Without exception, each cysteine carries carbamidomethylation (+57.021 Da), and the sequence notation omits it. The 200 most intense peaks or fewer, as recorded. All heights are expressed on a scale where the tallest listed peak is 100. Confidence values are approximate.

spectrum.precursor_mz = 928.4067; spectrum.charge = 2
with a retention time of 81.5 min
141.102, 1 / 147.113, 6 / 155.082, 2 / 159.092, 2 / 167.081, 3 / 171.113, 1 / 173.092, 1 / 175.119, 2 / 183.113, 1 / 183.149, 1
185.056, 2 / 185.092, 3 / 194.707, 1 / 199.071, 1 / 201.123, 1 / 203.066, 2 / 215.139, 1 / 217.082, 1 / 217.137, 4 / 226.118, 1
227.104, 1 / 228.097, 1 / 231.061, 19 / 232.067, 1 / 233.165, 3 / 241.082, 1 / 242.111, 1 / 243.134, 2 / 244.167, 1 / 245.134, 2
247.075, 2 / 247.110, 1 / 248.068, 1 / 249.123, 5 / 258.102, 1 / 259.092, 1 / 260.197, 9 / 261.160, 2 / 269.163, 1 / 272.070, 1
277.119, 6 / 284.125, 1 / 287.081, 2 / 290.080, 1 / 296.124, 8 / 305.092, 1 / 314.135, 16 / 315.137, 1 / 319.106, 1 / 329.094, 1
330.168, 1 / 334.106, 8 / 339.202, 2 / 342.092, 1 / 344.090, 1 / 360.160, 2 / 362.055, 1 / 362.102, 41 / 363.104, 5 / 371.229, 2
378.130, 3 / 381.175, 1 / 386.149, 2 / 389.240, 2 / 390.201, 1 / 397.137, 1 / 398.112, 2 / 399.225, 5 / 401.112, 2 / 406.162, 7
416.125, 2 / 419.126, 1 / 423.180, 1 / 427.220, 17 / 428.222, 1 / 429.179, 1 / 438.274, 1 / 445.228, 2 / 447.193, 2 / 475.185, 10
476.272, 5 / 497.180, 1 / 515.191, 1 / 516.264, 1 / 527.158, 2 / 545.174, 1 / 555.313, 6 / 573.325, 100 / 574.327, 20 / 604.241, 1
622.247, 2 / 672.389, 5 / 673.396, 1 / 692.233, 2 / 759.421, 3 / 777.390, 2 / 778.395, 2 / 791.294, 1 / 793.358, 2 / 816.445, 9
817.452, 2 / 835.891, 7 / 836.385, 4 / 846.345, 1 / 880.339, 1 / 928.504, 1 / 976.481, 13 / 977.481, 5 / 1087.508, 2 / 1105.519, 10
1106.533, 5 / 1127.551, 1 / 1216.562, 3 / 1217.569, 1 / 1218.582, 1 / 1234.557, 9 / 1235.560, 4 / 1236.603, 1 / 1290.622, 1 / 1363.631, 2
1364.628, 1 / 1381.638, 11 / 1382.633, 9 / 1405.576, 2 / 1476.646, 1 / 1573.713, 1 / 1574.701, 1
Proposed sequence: DDMIFEECGSVPSELK, probability 99%
Modified residues: only the fixed ones; Chemical formula: C78H122N18O30S2; Theoretical neutral mass: 1854.8016 Da; Intensity explained: 83%; Neutral mass: 1854.799 Da; Order not shown by the fragments: none
Assignments: 147.113: y1, 167.081: int PS-H2O, 185.092: int PS, 199.071: int SE-H2O, 203.066: a2, 215.139: int EL-CO, 217.082: int SE, 217.137: int MI-CO, 231.061: b2, 232.067: b2 13C, 233.165: int IF-CO, 241.082: int EE-H2O, 243.134: int EL, 245.134: int MI, 247.075: int DM, 249.123: int FE-CO, 259.092: int EE, 260.197: y2, 261.160: int IF, 272.070: int EC-H2O, 277.119: int FE, 287.081: int CGS-H2O, 290.080: int EC, 296.124: int PSE-H2O, 305.092: int CGS, 314.135: int PSE, 315.137: int PSE 13C, 330.168: int SEL, 334.106: a3, 344.090: b3-H2O, 360.160: int DMI, 362.102: b3, 363.104: b3 13C, 371.229: y3-H2O, 389.240: y3, 390.201: int IFE, 401.112: int EEC-H2O, 406.162: int FEE, 419.126: int EEC, 427.220: int PSEL, 428.222: int PSEL 13C, 447.193: a4, 475.185: b4, 476.272: y4, 555.313: y5-H2O, 573.325: y5, 574.327: y5 13C, 604.241: b5-H2O, 622.247: b5, 672.389: y6, 673.396: y6 13C, 759.421: y7, 816.445: y8, 817.452: y8 13C, 880.339: b7, 976.481: y9, 977.481: y9 13C, 1087.508: y10-H2O, 1105.519: y10, 1216.562: y11-H2O, 1217.569: y11-H2O 13C, 1218.582: y11-H2O 13C2, 1234.557: y11, 1235.560: y11 13C, 1363.631: y12-H2O, 1364.628: y12-H2O 13C, 1381.638: y12, 1382.633: y12 13C

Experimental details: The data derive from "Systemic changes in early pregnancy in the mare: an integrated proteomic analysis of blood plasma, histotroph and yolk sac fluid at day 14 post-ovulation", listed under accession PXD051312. The analysed material came from Equus caballus. Proteins were proteolysed with trypsin. The experiment used HCD for fragmentation.